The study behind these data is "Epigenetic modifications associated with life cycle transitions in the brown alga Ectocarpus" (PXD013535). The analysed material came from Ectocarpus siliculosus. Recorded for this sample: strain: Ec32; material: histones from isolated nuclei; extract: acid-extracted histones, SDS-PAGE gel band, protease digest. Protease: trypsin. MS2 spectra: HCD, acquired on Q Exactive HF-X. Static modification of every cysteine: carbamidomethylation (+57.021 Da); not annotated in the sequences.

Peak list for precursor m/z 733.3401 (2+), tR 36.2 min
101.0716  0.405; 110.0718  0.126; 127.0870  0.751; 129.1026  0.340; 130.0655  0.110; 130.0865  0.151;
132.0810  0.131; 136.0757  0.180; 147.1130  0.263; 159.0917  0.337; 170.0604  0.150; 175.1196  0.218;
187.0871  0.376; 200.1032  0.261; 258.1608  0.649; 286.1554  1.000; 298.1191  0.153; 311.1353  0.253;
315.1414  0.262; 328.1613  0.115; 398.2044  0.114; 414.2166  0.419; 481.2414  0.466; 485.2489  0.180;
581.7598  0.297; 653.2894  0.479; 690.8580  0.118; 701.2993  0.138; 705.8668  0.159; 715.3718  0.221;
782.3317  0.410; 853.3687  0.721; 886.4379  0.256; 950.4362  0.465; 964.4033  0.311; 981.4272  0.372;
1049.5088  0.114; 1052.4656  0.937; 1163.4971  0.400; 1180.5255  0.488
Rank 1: VWQAQAEGDGGGYK
Assignment confidence: 99%
Taxon: Ectocarpus siliculosus
Observed mass: 1464.666 Da
Peak labels: 101.0716 [imm. Q] | 129.1026 [y1-H2O] | 130.0865 [y1-NH3] | 136.0757 [imm. Y] | 147.1130 [y1] | 159.0917 [imm. W] | 200.1032 [int. QA] | 258.1608 [a2] | 286.1554 [b2] | 328.1613 [int. QAQ] | 414.2166 [b3] | 481.2414 [y5] | 485.2489 [b4] | 581.7598 [y12-H2O²⁺] | 653.2894 [y7] | 782.3317 [y8] | 853.3687 [y9] | 964.4033 [y10-NH3] | 981.4272 [y10] | 1052.4656 [y11] | 1163.4971 [y12-NH3] | 1180.5255 [y12]